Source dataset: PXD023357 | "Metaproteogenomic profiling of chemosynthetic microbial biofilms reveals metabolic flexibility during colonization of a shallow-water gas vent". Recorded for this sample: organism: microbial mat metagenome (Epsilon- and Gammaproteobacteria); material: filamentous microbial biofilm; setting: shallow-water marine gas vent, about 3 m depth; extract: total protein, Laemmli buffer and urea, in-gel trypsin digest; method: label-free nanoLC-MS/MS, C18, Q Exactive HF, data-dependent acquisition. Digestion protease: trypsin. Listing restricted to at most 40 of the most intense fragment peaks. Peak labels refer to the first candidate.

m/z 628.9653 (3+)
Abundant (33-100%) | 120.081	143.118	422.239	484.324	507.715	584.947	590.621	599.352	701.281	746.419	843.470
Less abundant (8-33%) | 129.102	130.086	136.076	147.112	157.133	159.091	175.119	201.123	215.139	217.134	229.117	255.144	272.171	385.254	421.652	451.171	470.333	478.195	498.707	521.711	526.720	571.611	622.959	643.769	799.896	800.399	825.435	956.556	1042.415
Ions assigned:
  175.119 y1
  272.171 y2
  385.254 y3
  484.324 y4
  599.352 y5
  746.419 y6
  843.470 y7
  422.239 y7++
  956.556 y8
  799.896 y13++
  571.611 y14+++
  590.621 y15+++
  1042.415 b9
  255.144 y2-NH3
  622.959 prec-H2O+++
  201.123 SL internal
  120.081 imm F
  800.399 y13++ isotope
Proposed sequence: DGNFIEQSLPFDVIPR with a calcium ion in place of two protons (+37.947 Da) (unlocalised)
Posterior probability: 0.90
Also possible: none close
Observed mass: 1883.874 Da